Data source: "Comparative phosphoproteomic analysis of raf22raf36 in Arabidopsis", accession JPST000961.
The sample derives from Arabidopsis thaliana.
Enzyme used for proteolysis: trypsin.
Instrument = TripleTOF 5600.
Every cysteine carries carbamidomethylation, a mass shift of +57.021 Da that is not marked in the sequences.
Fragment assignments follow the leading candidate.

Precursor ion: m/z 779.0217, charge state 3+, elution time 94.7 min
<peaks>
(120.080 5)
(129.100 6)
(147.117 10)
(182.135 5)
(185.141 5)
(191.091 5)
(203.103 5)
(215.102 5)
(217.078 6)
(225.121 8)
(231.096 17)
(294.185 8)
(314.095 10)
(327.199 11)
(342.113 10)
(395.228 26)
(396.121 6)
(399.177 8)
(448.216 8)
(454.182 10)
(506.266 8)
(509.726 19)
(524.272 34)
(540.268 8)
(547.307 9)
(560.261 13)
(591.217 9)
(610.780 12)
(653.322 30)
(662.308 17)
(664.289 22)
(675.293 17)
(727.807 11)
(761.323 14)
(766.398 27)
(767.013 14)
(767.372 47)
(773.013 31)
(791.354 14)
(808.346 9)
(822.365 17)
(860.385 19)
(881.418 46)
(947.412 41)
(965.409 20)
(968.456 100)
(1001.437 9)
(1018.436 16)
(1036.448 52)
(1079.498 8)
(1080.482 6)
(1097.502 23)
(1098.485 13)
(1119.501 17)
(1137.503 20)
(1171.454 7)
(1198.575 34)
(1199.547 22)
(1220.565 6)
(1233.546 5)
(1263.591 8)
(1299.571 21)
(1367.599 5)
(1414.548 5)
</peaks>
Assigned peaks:
294.185: y2 +FK
395.228: y3 +T
524.272: y4 +E
653.322: y5 +E
766.398: y6 +I
881.418: y7 +D
968.456: y8 +S
1097.502: y9 +E
1299.571: y11 +TT
448.216: b4
662.308: b6 +VD
791.354: b7 +E
965.409: b9 +SS
1036.448: b10 +A
1137.503: b11 +T
1367.599: b13 +TE
727.807: b14(2+) +S
506.266: y4-H2O
1079.498: y9-H2O
1080.482: y9-NH3
860.385: b8-H2O
947.412: b9-H2O
1018.436: b10-H2O
509.726: b10-H2O(2+)
1119.501: b11-H2O
560.261: b11-H2O(2+)
1220.565: b12-H2O
610.780: b12-H2O(2+)
675.293: b13-H2O(2+)
773.013: precursor-H2O(3+)
203.103: internal-TT
215.102: internal-VD
231.096: internal-TE
120.080: immonium F
Top candidate: KGDFVDESSATTESDIEETFK 50%; or KGDFVDESSATTESDLEETFK 50%